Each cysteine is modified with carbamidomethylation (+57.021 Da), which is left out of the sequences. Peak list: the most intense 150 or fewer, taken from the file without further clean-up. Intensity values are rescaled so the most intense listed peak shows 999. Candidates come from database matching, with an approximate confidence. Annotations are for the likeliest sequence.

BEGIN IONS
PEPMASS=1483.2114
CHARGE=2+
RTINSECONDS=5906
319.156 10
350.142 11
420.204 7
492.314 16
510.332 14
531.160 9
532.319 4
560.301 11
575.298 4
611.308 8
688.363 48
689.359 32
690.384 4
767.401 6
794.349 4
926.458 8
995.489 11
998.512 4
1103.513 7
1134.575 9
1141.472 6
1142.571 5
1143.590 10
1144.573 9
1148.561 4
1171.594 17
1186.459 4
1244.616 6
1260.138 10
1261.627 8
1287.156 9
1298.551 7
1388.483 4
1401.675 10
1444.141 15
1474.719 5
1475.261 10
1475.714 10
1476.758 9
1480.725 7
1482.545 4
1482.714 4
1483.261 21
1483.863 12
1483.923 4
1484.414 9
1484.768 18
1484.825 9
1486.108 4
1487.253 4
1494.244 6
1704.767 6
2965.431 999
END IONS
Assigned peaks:
prec: 2965.431
b6: 688.363
b11: 1171.594
b5: 560.301
y9: 995.489
y23^2: 1260.138
b9-17: 926.458
y4: 420.204
b7-18: 767.401
y10: 1142.571
prec-17^2: 1474.719
Plausible peptides:
1. FALDIQPTGEVSEYTATFAYDLLSEGK (prob. 60%)

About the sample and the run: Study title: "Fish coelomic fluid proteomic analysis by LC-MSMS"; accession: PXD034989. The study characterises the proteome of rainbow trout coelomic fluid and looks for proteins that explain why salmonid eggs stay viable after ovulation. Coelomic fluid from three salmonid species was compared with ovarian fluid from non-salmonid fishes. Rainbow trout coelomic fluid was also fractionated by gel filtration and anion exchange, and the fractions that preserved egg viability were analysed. Enzyme: trypsin. The mass spectrometer used for acquisition was timsTOF Pro.